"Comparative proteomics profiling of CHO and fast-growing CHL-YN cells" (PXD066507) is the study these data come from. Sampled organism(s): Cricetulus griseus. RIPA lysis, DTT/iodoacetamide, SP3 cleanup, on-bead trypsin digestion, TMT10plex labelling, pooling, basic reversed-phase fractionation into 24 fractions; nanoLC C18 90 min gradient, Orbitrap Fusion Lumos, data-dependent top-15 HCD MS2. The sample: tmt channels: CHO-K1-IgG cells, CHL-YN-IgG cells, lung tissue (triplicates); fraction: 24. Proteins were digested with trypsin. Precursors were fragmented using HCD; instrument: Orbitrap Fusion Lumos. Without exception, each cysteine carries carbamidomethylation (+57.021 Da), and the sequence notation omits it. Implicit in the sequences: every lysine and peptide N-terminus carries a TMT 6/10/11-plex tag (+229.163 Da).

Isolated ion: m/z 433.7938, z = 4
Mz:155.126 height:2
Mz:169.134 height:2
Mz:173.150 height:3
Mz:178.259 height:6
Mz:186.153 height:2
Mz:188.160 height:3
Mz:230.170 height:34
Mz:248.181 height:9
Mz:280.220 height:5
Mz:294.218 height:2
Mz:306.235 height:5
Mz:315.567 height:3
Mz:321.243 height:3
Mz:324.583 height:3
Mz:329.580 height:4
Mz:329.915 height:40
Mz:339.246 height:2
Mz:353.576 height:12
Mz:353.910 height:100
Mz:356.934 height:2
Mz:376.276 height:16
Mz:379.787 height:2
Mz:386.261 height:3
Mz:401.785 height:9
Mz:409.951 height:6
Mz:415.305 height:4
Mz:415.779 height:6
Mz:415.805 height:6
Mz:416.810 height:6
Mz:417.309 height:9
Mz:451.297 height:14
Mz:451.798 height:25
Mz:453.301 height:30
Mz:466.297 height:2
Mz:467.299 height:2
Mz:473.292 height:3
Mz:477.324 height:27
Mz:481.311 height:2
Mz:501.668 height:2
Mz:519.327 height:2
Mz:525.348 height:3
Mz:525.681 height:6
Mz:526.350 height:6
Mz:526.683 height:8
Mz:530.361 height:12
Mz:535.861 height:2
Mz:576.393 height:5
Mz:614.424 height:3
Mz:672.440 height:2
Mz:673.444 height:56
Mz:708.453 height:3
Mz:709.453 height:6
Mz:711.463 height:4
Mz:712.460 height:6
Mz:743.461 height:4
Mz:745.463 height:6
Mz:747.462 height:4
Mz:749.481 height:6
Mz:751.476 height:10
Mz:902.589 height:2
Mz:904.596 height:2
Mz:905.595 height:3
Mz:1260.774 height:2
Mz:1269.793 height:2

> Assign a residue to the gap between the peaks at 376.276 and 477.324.
Between the peaks lies a gap of 101.048, matching threonine (T), for which the residue mass is 101.048.

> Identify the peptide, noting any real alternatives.
KKDPVTK
Certainty: very strong, 99%

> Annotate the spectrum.
- y1, 376.276
- y2, 477.324
- y3, 576.393
- y4, 673.444
- b1(2+), 294.218
- b2(3+), 315.567
- b3(2+), 530.361
- b3(3+), 353.910
- b4(3+), 386.261
- tag ion, 230.170